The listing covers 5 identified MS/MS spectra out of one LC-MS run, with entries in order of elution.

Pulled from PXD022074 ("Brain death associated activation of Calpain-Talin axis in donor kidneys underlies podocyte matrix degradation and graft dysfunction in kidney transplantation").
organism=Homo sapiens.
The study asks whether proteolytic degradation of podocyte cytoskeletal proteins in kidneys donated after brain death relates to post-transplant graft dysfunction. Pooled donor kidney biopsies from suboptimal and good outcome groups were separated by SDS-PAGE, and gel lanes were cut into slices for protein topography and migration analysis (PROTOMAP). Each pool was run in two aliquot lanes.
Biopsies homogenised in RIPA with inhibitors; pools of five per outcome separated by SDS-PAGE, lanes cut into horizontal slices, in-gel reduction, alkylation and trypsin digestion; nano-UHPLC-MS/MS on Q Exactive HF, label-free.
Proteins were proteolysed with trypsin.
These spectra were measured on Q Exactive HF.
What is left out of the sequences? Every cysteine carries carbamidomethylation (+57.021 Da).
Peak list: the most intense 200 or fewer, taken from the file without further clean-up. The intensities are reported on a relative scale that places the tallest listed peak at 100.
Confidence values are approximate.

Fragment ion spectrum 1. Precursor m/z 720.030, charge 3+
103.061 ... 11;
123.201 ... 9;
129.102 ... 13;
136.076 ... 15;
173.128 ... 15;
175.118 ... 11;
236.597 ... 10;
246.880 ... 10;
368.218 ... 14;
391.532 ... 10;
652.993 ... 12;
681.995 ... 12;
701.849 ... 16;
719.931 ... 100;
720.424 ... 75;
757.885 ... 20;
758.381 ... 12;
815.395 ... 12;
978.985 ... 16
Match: LSGAQADLHIEDGDSIRFGR picked at isotope +1
Assignment confidence: fairly confident, 90%
Not ruled out: none in contention
Identified fragments: 173.128 (a2); 175.118 (y1); 368.218 (y6++); 681.995 (y19+++); 757.885 (y13++); 758.381 (y13++ 13C); 815.395 (y14++); 978.985 (y18++)

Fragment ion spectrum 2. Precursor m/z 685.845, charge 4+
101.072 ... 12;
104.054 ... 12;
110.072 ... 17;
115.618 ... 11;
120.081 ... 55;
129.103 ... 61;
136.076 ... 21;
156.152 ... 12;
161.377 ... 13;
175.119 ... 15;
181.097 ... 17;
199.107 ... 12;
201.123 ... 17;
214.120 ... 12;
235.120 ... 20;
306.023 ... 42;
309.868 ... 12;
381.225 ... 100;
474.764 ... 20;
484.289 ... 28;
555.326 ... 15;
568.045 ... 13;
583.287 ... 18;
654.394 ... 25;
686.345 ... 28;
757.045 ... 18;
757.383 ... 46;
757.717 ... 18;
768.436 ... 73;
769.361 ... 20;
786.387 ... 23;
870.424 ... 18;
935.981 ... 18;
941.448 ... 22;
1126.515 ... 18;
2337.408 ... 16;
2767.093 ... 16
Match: IRVN[Deamidated]AVNPTVVMTSMGQATWSDPHK
Assignment confidence: fairly confident, 85%
Not ruled out: none in contention
Identified fragments: 101.072 (Imm-Q); 104.054 (Imm-M); 110.072 (Imm-H); 129.103 (y1-H2O); 181.097 (internal PT-H2O); 199.107 (internal PT); 201.123 (internal TV); 214.120 (internal VN); 235.120 (internal PH); 381.225 (y3); 474.764 (b9-H2O++); 484.289 (b4); 555.326 (b5); 583.287 (y5); 654.394 (b6); 768.436 (b7); 769.361 (y6); 935.981 (b18++); 941.448 (y8)

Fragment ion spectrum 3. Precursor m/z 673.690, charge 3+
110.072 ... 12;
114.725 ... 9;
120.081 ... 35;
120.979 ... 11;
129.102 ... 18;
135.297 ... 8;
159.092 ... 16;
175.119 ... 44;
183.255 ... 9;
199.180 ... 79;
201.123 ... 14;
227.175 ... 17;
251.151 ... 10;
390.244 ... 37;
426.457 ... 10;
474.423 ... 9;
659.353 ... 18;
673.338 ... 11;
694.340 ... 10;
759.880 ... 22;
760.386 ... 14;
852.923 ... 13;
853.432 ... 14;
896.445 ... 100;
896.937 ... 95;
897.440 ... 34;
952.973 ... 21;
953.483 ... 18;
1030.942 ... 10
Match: LLSWSDNWREILDSKR picked at isotope +1
Assignment confidence: fairly confident, 90%
Not ruled out: none in contention
Identified fragments: 159.092 (Imm-W); 175.119 (y1); 199.180 (a2); 201.123 (internal LS); 227.175 (b2); 390.244 (y3); 759.880 (y12++); 760.386 (y12++ 13C); 852.923 (y13++); 853.432 (y13++ 13C); 896.445 (y14++); 952.973 (y15++); 953.483 (y15++ 13C)

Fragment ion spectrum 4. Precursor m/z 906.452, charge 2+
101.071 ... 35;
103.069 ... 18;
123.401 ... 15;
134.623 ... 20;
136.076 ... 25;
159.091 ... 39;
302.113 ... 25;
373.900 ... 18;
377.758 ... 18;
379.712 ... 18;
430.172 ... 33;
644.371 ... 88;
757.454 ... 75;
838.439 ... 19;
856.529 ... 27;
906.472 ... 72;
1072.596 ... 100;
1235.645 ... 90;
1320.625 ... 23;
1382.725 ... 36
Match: WDQFYSEVLGRPTTL
Assignment confidence: confident, 99%
Not ruled out: none in contention
Identified fragments: 101.071 (Imm-Q); 136.076 (Imm-Y); 159.091 (Imm-W); 302.113 (b2); 430.172 (b3); 644.371 (y6); 757.454 (y7); 856.529 (y8); 1072.596 (y10); 1382.725 (y12)

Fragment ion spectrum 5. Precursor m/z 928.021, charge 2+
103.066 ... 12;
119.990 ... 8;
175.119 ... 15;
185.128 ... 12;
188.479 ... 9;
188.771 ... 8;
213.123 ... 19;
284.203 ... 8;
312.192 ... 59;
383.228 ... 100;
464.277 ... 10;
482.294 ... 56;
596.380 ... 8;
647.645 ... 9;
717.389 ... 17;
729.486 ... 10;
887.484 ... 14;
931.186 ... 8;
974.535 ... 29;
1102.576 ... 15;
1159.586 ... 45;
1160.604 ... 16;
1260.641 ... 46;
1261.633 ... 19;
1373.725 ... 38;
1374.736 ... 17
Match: [Acetyl]-GLVAVITGGASGLGLATAER
Assignment confidence: fairly confident, 85%
Not ruled out: none in contention
Identified fragments: 175.119 (y1); 185.128 (a2); 213.123 (b2); 312.192 (b3); 383.228 (b4); 464.277 (b5-H2O); 482.294 (b5); 717.389 (y7); 887.484 (y9); 974.535 (y10); 1102.576 (y12); 1159.586 (y13); 1260.641 (y14); 1373.725 (y15); 1374.736 (y15 13C)